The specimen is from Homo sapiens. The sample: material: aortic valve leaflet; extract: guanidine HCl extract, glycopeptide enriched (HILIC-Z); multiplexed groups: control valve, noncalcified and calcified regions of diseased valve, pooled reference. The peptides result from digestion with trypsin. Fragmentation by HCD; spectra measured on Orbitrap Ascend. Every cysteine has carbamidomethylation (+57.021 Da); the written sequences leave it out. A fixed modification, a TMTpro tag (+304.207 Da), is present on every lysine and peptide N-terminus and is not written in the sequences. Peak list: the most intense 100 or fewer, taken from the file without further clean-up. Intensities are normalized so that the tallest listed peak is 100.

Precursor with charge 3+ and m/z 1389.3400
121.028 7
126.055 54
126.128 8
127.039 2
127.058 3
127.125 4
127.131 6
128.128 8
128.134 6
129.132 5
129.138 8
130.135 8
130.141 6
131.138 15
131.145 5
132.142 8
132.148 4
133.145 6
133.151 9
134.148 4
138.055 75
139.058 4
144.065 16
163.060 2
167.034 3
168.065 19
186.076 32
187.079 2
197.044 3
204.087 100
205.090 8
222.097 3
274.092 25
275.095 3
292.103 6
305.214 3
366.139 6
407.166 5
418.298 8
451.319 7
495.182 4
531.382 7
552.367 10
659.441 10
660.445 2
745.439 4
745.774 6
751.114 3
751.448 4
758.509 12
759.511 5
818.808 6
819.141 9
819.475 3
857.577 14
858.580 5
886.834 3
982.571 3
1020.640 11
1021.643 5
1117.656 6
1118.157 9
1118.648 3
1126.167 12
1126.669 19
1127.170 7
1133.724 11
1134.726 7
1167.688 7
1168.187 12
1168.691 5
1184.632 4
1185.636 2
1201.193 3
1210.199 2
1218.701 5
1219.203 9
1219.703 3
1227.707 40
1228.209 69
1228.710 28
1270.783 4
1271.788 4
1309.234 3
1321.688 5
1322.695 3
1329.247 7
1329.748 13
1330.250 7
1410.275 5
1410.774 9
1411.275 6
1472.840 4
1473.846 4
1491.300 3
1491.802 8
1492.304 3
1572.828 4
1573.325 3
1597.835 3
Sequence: not identified
Observed mass: 4164.998 Da